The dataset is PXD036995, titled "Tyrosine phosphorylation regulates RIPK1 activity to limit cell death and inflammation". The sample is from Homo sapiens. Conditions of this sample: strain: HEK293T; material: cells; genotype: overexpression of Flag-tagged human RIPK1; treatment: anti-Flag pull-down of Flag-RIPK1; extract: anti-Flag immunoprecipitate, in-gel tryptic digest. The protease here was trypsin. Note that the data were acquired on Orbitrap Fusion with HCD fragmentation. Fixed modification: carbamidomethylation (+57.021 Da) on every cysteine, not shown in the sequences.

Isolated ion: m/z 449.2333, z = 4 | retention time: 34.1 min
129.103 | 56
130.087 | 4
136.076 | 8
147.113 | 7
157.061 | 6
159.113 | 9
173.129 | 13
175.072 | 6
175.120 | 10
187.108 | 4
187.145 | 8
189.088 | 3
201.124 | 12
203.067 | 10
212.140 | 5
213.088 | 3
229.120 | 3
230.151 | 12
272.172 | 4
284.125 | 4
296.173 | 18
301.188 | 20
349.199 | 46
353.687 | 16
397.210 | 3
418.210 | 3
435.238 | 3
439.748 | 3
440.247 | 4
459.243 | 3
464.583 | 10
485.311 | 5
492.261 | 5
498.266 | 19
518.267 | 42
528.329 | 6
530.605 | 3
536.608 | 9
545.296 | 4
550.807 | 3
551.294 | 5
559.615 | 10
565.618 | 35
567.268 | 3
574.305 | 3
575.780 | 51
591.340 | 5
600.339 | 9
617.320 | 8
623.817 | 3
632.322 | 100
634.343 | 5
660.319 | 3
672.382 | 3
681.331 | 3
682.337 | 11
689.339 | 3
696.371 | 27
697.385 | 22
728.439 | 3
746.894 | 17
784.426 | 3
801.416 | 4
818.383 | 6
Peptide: VSDTKIDSIEDRYPR
Certainty: 0.99
Other possibilities: none close
Mods: none; Formula: C76H124N22O28; Mass error: +4.8 ppm; Explained intensity: 59%; Bond coverage: 13 of 14; Organism: Homo sapiens; Precursor neutral mass: 1792.904 Da
Assignments:
136.08: immonium Y
159.11: a2
175.07: internal SD-28
175.12: y1
187.11: b2
203.07: internal SD
212.14: internal TK-18
229.12: internal ID
230.15: internal TK
272.17: y2
284.13: b3-18
296.17: y4^2+
353.69: y5^2+
418.21: y6^2+
435.24: y3
464.58: y11^3+
498.27: y12^3+
518.27: y8^2+
536.61: y13^3+
565.62: y14^3+
567.27: y9-17^2+
575.78: y9^2+
591.34: y4
632.32: y10^2+
689.34: y5-17
696.37: y11^2+
746.89: y12^2+
818.38: y6-17
Further peaks fit a co-eluting peptide: LSPDAIPGK, charge 2, m/z 449.26; its peaks: y1 147.11, b2 201.12, y3 301.19, y5 485.31, y6 600.34, y8 784.43